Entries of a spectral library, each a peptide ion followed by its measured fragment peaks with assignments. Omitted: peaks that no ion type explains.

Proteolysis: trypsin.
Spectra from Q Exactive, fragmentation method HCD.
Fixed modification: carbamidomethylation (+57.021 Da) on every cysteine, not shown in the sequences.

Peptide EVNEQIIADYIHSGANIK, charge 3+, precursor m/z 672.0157
147.113	37	y1
199.180	30	internal-II-CO
201.123	100	a2
211.107	34	b2-H2O
214.155	22	internal-QI-CO
216.098	19	internal-SGA
226.082	29	internal-NE-H2O
227.175	15	internal-II
229.118	25	b2
240.097	17	internal-EQ-H2O
242.150	14	internal-QI
244.092	48	internal-NE
258.108	19	internal-EQ
300.155	23	internal-IAD
325.150	51	b3-H2O
350.134	13	internal-ADY
363.698	24	y7^2
372.151	44	internal-NEQ
454.193	27	b4-H2O
502.302	15	y5
559.285	16	y10^2
589.331	51	y6
594.803	39	y11^2
651.346	37	y12^2
708.384	17	y7-H2O
726.388	60	y7
839.473	19	y8
1117.562	22	y10
1188.599	35	y11
1301.681	18	y12
P(correct): 0.99

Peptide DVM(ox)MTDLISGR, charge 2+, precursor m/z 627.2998
104.053	17	immonium M
175.119	33	y1
187.107	100	a2
215.102	43	b2
232.140	13	y2
298.139	14	b3-CH4SO
319.172	43	y3
330.165	17	internal-TDL
362.137	51	b3
432.255	26	y4
545.340	35	y5
660.367	40	y6
761.414	62	y7
892.454	52	y8
975.489	14	y9-CH4SO
P(correct): 0.99

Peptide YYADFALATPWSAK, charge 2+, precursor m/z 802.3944
120.081	33	immonium F
129.102	20	y1-H2O
130.086	6	y1-NH3
136.076	100	immonium Y
147.113	12	y1
159.091	10	immonium W
185.128	6	internal-AL
201.123	7	y2-NH3
207.113	6	internal-YA-CO
235.107	9	internal-YA
256.144	6	internal-PW-CO
284.140	10	internal-PW
299.139	81	a2
305.182	15	y3
327.133	29	b2
334.139	14	internal-ADF
350.134	14	internal-YAD
371.171	7	internal-PWS
398.170	6	b3
405.176	6	internal-ADFA
491.263	6	y4
513.198	7	b4
588.314	57	y5
689.361	18	y6
760.399	16	y7
873.483	18	y8
944.519	15	y9
1091.587	8	y10
1206.616	7	y11
1277.651	10	y12
P(correct): 0.99